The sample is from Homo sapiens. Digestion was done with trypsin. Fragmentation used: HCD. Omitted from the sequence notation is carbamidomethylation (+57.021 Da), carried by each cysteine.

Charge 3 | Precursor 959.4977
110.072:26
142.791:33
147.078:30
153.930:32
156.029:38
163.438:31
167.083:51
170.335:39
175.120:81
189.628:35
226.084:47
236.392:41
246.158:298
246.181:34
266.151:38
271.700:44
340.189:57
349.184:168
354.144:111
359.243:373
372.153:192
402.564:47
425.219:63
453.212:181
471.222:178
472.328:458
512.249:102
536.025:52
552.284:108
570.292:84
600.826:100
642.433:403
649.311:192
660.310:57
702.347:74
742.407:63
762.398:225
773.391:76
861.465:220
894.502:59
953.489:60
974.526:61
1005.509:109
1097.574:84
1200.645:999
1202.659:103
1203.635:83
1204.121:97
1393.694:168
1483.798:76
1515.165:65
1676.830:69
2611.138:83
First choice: ENQVVLGQHSGPFPSVPELVLHYSSR
Certainty: near certain, 99%
Theoretical neutral mass: 2875.4617 Da | Precursor error: +3.3 ppm | Intensity explained: 57% | Bonds covered: 13 of 25 | Source protein: SH2 domain-containing adapter protein D (SHD, Q96IW2) | Protein's organism: Homo sapiens | Neutral mass: 2875.471 Da | Residues the ladder does not order: E1-Q3, G7-H9, S10-F13, P14-V16, P17-L19
Ion assignments:
175.120,y1
349.184,y3
512.249,y4
649.311,y5
762.398,y6
861.465,y7
1200.645,y10
600.826,y10^2
1483.798,y13
742.407,y13^2
1097.574,y20^2
1203.635,y22^2
372.153,b3
471.222,b4
570.292,b5
1005.509,b9
1393.694,b13
1676.830,b16
226.084,b2-18
354.144,b3-18
453.212,b4-18
552.284,b5-18
953.489,precursor-18^3
340.189,int. PEL
110.072,immonium H